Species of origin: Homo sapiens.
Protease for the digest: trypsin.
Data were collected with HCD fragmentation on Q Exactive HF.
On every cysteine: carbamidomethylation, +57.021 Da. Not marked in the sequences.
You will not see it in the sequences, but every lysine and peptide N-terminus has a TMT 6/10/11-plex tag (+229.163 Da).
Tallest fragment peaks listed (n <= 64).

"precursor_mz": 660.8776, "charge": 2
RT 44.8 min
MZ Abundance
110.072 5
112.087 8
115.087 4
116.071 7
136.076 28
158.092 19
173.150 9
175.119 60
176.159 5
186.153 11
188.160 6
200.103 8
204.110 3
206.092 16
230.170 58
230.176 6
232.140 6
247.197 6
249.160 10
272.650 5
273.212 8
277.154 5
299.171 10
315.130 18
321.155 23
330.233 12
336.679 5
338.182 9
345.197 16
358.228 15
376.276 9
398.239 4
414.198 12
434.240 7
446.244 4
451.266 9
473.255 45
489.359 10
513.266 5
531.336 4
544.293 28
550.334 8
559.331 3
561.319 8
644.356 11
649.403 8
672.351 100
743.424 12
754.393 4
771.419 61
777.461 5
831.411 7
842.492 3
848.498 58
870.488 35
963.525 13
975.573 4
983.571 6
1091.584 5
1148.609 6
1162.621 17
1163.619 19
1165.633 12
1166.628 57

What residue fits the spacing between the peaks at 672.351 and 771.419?
The two peaks differ by 99.068; this matches valine (V), residue mass 99.068.

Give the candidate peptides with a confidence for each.
QDAQVVLYR
Conf.: 99%

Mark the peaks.
672.351 (b4); 771.419 (b5); 175.119 (y1); 848.498 (y7); 230.170 (whole tag); 473.255 (b2); 870.488 (b6); 544.293 (b3); 136.076 (Imm-Y); 321.155 (y2-NH3); 158.092 (y1-NH3); 315.130 (int DAQ); 358.228 (b1); 963.525 (y8); 743.424 (a5); 414.198 (int DAQV); 330.233 (a1); 644.356 (a4); 299.171 (int AQV); 249.160 (int LY-CO); 338.182 (y2); 451.266 (y3); 200.103 (int AQ); 550.334 (y4); 649.403 (y5); 112.087 (Imm-R-NH3); 434.240 (y3-NH3); 983.571 (b7); 777.461 (y6); 277.154 (int LY); 398.239 (int AQVV); 754.393 (b5-NH3); 842.492 (a6)

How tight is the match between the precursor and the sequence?
Taking 660.8773 as the calculated m/z, the error equals +0.5 ppm.

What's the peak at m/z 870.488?
The peak at m/z 870.488 is b6: the first 6 residues (QDAQVV), charge 1+.

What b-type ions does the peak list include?
b1, b2, b3, b4, b5, b6 and b7.